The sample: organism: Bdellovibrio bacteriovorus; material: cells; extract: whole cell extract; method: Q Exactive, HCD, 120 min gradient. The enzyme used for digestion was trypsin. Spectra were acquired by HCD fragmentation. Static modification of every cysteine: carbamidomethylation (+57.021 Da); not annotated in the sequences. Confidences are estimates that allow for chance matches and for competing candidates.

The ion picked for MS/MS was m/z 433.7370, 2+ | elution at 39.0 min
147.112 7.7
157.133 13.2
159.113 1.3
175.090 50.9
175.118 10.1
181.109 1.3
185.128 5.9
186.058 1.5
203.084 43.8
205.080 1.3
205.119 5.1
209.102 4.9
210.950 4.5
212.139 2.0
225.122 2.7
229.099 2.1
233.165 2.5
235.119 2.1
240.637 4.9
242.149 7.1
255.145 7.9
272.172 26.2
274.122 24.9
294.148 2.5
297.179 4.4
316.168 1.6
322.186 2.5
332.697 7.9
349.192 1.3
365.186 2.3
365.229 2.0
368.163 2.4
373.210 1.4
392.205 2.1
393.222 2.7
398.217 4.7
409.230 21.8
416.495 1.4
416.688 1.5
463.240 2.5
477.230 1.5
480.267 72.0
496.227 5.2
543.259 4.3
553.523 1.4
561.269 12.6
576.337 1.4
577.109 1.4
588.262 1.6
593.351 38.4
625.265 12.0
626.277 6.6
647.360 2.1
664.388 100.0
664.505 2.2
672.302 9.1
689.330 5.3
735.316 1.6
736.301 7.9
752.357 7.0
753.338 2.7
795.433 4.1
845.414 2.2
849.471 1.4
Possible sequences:
1. AMAIAHPR (0.50)
2. AMALAHPR (0.50)
Leucine and isoleucine cannot be told apart here.
Measured neutral mass: 865.459 Da
Assigned peaks under the best match: y1 at 175.12; y2 at 272.17; y3 at 409.23; y4 at 480.27; y4 2+ at 240.64; y5 at 593.35; y5 2+ at 297.18; y6 at 664.39; y6 2+ at 332.70; y7 at 795.43; y7 2+ at 398.22; b2 at 203.08; b3 at 274.12; y2-NH3 at 255.15; y3-NH3 at 392.21; y4-NH3 at 463.24; y6-NH3 at 647.36; a2 at 175.09; internal AI-CO at 157.13; internal AH-CO at 181.11; internal AI at 185.13; internal AH at 209.10; internal HP at 235.12; internal MAI at 316.17; internal IAH at 322.19; internal AIAH at 393.22